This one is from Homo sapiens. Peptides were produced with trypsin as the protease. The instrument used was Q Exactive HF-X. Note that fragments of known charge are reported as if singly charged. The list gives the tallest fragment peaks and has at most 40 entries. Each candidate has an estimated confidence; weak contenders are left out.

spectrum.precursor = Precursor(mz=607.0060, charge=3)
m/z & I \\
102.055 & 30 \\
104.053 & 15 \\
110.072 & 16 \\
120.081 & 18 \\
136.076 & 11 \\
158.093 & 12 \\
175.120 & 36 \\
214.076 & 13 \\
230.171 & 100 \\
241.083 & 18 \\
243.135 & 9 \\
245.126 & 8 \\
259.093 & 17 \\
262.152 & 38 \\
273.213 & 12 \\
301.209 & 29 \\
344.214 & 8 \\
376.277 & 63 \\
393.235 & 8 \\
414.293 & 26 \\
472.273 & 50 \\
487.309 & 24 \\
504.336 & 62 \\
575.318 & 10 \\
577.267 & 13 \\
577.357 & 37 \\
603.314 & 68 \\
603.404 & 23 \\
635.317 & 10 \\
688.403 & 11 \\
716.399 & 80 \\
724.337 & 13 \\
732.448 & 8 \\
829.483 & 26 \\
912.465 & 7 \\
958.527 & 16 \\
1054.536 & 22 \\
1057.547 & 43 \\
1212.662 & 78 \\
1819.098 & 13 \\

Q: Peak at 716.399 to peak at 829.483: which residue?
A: Taking the difference yields 113.084, in agreement with leucine or isoleucine (L/I), residue mass 113.084.

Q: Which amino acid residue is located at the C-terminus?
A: That is lysine (K).

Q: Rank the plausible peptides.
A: [TMT6plex]-NQMLIEEEVQK[TMT6plex]
Probability: 0.99
Close rivals: none found

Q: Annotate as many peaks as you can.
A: 102.06 (imm. E) | 104.05 (imm. M) | 230.17 (tag ion) | 241.08 (int. EE-H2O) | 243.14 (int. IE) | 259.09 (int. EE) | 344.21 (b(1)) | 376.28 (y(1)) | 472.27 (b(2)) | 487.31 (y(2)-NH3) | 504.34 (y(2)) | 575.32 (a(3)) | 603.31 (b(3)) | 603.40 (y(3)) | 688.40 (a(4)) | 716.40 (b(4)) | 732.45 (y(4)) | 829.48 (b(5)) | 958.53 (b(6))